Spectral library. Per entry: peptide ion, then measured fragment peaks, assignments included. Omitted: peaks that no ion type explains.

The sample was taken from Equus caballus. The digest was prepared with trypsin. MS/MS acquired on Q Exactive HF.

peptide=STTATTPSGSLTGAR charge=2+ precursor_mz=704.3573
845.4481;100 [y9]  1047.5424;25 [y11]  946.4922;22 [y10]  272.1246;18 [b3-H2O]  185.0920;13 [int(PS)]
343.1615;10 [b4-H2O]  189.0870;8 [b2]  175.1191;8 [y1]  748.3918;5 [y8]  661.3623;4 [y7]
171.0762;4 [b2-H2O]  1118.5698;4 [y12]  173.0918;4 [int(TA)]  258.1452;3 [int(GSL)]  545.2554;3 [b6-H2O]
828.4111;3 [y9-NH3]  145.0974;2 [int(TA-CO)]  361.1699;2 [b4]  158.0924;2 [y1-NH3]
Confidence: near certain, 99%

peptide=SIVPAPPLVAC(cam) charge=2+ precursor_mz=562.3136
179.0488;100 [y1]  173.1287;91 [a2]  201.1235;67 [b2]  656.3441;58 [y6]  250.0857;51 [y2]
407.2654;48 [int(PPLV)]  308.1971;36 [int(PPL)]  478.3028;23 [int(PPLVA)]  575.3552;17 [int(PAPPLV)]  476.2875;17 [int(PAPPL)]
133.0432;16 [imm(C(cam))]  169.0973;11 [int(PA)]  211.1440;9 [int(PL)]  300.1924;9 [b3]  310.2127;7 [int(IVP)]
141.1023;6 [int(PA-CO)]  559.2913;6 [y5]  195.1130;6 [int(PP)]  379.2364;6 [b4-H2O]  266.1497;4 [int(PAP)]
183.1494;4 [int(PL-CO)]  397.2443;4 [b4]  349.1545;3 [y3]  363.2017;3 [int(PAPP)]  381.2491;3 [int(IVPA)]
167.1177;2 [int(PP-CO)]  824.4335;2 [y8]  468.2819;2 [b5]  268.1659;2 [int(VPA)]  775.4726;2 [b8]
282.1807;1 [b3-H2O]  232.0750;1 [y2-H2O]  757.4570;1 [b8-H2O]  171.1127;1 [int(VA)]  143.1177;1 [int(VA-CO)]
565.3345;1 [b6]
Confidence: near certain, 99%